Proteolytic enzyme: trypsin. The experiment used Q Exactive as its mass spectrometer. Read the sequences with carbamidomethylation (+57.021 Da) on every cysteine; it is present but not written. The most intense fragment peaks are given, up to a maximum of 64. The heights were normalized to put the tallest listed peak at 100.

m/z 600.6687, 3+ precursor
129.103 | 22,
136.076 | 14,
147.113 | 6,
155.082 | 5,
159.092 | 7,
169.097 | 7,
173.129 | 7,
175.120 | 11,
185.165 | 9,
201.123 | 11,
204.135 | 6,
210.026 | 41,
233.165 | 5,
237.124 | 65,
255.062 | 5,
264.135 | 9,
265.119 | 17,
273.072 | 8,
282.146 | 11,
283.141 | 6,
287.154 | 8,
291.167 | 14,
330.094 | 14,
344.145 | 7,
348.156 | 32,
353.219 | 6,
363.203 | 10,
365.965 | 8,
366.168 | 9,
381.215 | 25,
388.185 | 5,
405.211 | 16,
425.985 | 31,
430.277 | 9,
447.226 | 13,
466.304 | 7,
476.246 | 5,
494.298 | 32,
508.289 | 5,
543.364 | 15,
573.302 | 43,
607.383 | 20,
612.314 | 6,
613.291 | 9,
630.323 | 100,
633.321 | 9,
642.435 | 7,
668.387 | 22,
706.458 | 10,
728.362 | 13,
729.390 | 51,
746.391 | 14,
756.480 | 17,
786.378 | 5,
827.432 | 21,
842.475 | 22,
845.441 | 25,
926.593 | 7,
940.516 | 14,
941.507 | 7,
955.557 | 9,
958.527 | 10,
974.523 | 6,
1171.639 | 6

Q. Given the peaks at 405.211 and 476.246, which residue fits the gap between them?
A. The gap amounts to 71.035; the matching residue is alanine (A) at residue mass 71.037.

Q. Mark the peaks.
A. y1 +K = 147.113 | y2 +G = 204.135 | y3 +S = 291.167 | y4 +N = 405.211 | y5 +A = 476.246 | y6 +P = 573.302 | y6++ = 287.154 | y7 +G = 630.323 | y8 +V = 729.390 | y9 +L = 842.475 | y10 +L = 955.557 | y14++ = 668.387 | b2 +TY = 265.119 | b3 +T = 366.168 | b8 = 845.441 | b9 +L = 958.527 | y1-H2O = 129.103 | y4-NH3 = 388.185 | y7-H2O = 612.314 | y7-NH3 = 613.291 | b3-H2O = 348.156 | b4-H2O = 447.226 | b7-H2O = 728.362 | b8-H2O = 827.432 | b9-H2O = 940.516 | a2 = 237.124 | int. GP = 155.082 | int. PA = 169.097 | int. TV-CO = 173.129 | int. TV = 201.123 | int. PPS-H2O = 264.135 | int. PPS = 282.146 | int. PAN = 283.141 | int. VPPS = 381.215 | int. PPSVL = 494.298 | int. PPSVLL = 607.383 | imm Y = 136.076

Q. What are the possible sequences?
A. TYTVPPSVLLVGPANSGK
How sure: very strong, 99%
Alternatives: none in contention